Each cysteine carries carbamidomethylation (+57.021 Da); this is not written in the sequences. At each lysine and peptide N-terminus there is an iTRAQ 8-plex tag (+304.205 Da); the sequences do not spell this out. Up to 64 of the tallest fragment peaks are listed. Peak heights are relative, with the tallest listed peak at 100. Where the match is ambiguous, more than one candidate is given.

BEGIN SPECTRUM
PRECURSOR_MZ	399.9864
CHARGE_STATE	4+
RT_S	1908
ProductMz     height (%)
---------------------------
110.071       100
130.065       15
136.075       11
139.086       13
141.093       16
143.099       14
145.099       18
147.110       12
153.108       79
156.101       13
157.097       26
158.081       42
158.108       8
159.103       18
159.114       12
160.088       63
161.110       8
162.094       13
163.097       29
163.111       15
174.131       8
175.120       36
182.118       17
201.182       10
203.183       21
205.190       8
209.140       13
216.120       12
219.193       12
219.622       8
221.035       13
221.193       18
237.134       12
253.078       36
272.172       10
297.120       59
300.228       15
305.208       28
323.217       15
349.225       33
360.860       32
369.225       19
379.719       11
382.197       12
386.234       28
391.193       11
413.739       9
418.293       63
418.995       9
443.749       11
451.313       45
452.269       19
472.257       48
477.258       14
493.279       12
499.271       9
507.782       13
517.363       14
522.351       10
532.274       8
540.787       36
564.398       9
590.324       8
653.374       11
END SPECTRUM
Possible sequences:
1) LVHGDVFRPPR, 99%
Chemical formula: C66[13C]7H117N22[15N]O17
Explained intensity: 31%
Backbone bonds with an ion: 8 of 10
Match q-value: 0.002
Order taken from the database: V6-R8
Identified fragments:
- 110.07: immonium H
- 175.12: y1
- 272.17: y2
- 360.86: y9³⁺
- 369.23: y3
- 386.23: y6²⁺
- 413.74: b5²⁺
- 418.29: b1
- 443.75: y7²⁺
- 472.26: y8²⁺
- 517.36: b2
- 532.27: y9-NH3²⁺
- 540.79: y9²⁺
- 590.32: y10²⁺

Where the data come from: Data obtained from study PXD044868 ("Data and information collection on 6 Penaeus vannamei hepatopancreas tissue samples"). Sample: Penaeus vannamei. Experimental condition: material: hepatopancreas; treatment: white spot syndrome virus infection; time: 12 h post infection. The enzyme used for digestion was trypsin. Measured on Q Exactive HF.